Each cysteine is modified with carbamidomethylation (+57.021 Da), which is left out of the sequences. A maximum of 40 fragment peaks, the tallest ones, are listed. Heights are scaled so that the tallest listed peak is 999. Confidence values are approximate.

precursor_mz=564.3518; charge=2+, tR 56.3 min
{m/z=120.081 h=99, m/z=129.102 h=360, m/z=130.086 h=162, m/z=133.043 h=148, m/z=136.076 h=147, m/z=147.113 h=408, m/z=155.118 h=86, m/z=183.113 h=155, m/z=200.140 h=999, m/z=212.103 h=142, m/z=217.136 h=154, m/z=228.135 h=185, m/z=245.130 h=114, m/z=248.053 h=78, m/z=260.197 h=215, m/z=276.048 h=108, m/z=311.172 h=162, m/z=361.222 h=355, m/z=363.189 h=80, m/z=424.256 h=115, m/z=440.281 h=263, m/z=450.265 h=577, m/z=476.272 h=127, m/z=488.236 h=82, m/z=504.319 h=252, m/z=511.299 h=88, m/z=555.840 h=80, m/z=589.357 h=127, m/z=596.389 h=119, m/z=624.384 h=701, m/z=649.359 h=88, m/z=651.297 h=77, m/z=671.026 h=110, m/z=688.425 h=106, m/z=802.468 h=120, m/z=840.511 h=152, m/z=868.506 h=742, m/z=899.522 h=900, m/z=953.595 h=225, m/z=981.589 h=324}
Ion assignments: 868.506 is b8, 624.384 is b6, 147.113 is y1, 129.102 is y1-H2O, 361.222 is b7++, 981.589 is b9, 504.319 is y4, 953.595 is a9, 260.197 is y2, 130.086 is y1-NH3, 840.511 is a8, 596.389 is a6, 120.081 is imm F, 511.299 is b5, 555.840 is prec-NH3++
Interpretation: RVPTGLPFIK (99%)
Chemical formula: C54H90N14O12; Mass error: +2.5 ppm; Bond coverage: 5 of 9; Neutral mass: 1126.689 Da
Likely co-fragmented peptide: NLPNVIISEK, 2+, precursor 563.83. Ions: 228.135 is b2, 363.189 is y3, 476.272 is y4, 589.357 is y5, 688.425 is y6, 802.468 is y7, 899.522 is y8

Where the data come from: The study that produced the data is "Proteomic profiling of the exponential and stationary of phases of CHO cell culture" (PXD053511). In terms of species, the sample is from Cricetulus griseus. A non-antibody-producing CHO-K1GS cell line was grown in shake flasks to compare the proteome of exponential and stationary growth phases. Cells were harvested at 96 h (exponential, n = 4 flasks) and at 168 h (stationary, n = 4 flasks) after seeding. Conditions of this sample: strain: CHO-K1GS (non-antibody producing); material: cell pellet; medium: CD FortiCHO with 4 mM L-glutamine; treatment: cycloheximide before harvest; dose: 100 µg/ml for 5 min; time: 96 h (exponential phase). Proteins were digested with trypsin. The measurements used Orbitrap Eclipse as the mass spectrometer and HCD for fragmentation.